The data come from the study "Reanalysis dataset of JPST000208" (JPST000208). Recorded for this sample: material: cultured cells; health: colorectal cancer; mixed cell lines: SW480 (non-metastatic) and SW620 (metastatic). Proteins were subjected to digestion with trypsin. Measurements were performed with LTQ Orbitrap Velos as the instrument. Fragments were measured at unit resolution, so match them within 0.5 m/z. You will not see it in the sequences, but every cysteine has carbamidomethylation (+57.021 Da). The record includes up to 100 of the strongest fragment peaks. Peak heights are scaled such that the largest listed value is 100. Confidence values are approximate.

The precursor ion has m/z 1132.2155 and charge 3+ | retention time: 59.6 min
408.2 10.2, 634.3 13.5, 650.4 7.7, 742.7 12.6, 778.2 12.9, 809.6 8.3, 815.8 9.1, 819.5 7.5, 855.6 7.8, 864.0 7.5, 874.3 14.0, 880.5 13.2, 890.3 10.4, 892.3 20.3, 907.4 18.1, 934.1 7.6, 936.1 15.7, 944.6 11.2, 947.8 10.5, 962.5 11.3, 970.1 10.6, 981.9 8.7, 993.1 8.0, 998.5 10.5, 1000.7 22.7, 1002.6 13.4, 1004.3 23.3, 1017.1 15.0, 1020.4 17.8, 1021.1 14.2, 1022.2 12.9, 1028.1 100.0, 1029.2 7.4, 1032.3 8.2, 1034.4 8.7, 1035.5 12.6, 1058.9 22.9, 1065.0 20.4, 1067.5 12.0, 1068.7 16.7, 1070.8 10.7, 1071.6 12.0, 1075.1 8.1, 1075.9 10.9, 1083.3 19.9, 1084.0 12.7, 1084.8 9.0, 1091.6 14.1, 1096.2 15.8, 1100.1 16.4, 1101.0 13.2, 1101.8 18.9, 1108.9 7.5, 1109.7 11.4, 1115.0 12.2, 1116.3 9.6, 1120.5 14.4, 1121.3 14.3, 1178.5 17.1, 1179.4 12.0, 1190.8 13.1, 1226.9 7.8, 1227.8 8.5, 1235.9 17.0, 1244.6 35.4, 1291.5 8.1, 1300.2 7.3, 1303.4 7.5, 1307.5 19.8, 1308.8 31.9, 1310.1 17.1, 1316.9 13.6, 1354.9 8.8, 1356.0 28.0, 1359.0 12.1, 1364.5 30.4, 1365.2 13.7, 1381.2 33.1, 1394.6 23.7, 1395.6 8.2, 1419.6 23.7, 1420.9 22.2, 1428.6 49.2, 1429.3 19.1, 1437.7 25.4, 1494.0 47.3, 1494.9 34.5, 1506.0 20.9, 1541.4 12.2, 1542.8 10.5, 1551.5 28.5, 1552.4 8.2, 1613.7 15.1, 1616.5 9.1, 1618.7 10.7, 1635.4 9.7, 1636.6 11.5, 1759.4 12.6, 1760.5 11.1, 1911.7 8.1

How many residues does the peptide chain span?
Length: 28 residues.

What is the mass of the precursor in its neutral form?
3393.625 Da. Working: subtract the proton mass 1.00728 from the m/z, then multiply by 3.

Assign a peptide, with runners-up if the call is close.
{"LAEAHQQECCQKFEQLSESAKEELINFK": "high, 99%"}

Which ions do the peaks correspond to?
1028.1 y25+++; 1494.0 b25++; 1244.6 y20++; 1381.2 b23++; 1308.8 y21++; 1364.5 y22-H2O++ or y22-NH3++; 1551.5 b26++; 1437.7 b24++ or y23++; 1394.6 y12; 1004.3 y24+++; 1506.0 y24++; 892.3 y7; 1307.5 y11; 907.4 b8; 1020.4 y8 or y17++; 1178.5 y10; 1100.1 b18-H2O++; 1613.7 b13-NH3; 1091.6 y9; 1316.9 b22++; 634.3 y5; 880.5 b14++; 778.2 b7; 1035.5 b17-H2O++; 1541.4 y25++; 1179.4 y10 isotope; 1067.5 b9; 944.6 b15++; 890.3 b8-NH3; 408.2 y3; 815.8 b13++; 1395.6 y12 isotope; 1911.7 y16; 650.4 b6; 1108.9 b18++; 1300.2 y21-H2O++

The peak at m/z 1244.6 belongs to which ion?
The ion y20++ gives the peak at m/z 1244.6; it corresponds to the last 20 residues (CCQKFEQLSESAKEELINFK), charge 2+.

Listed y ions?
y3, y5, y7, y9, y10, y11, y12, y16, y20, y21, y24 and y25.

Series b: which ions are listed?
b6, b7, b8, b9, b13, b14, b15, b18, b22, b23, b25 and b26.

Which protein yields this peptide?
Sorting nexin-5 (SNX5, Q9Y5X3), residues 338 to 365.